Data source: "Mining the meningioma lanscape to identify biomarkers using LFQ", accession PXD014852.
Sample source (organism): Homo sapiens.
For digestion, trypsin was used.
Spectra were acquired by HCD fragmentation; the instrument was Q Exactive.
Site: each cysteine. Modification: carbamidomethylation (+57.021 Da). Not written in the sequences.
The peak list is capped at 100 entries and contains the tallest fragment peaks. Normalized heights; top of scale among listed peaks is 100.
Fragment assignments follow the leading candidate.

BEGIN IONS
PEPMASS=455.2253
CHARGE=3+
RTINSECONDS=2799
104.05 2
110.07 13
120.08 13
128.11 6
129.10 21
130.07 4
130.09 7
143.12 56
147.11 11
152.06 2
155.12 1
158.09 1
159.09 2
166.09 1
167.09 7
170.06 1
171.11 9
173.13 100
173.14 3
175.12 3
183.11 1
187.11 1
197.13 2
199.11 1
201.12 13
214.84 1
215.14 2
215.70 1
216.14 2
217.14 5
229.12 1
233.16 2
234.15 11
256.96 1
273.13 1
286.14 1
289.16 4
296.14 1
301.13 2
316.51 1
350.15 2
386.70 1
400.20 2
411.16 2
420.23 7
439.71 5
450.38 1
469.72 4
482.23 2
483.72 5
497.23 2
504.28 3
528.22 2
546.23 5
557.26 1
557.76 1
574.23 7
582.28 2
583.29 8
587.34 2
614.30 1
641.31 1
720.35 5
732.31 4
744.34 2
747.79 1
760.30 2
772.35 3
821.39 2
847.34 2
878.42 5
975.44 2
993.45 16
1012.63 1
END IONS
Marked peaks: 147.11 is y1 +K; 234.15 is y2 +S; 420.23 is y3 +W; 583.29 is y4 +Y; 720.35 is y5 +H; 878.42 is y7 +GT; 439.71 is y7++; 993.45 is y8 +D; 497.23 is y8++; 582.28 is y10++ +GI; 201.12 is b2 +SL; 129.10 is y1-H2O; 130.09 is y1-NH3; 216.14 is y2-H2O; 183.11 is b2-H2O; 173.13 is a2; 143.12 is int. LG-CO; 171.11 is int. LG; 229.12 is int. ID; 286.14 is int. GID; 296.14 is int. GTH; 301.13 is int. HY; 350.15 is int. YW; 411.16 is int. DGTH; 110.07 is Imm-H; 159.09 is Imm-W
Peptide matches:
#1 SLGIDGTHYWSK (99%)
PTMs: none
Calculated mass: 1362.6568 Da
Matched intensity: 71%
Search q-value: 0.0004
From protein: Dihydropyrimidinase-related protein 3 (DPYSL3, Q14195)
Protein positions: 282-293
Neutral mass: 1362.654 Da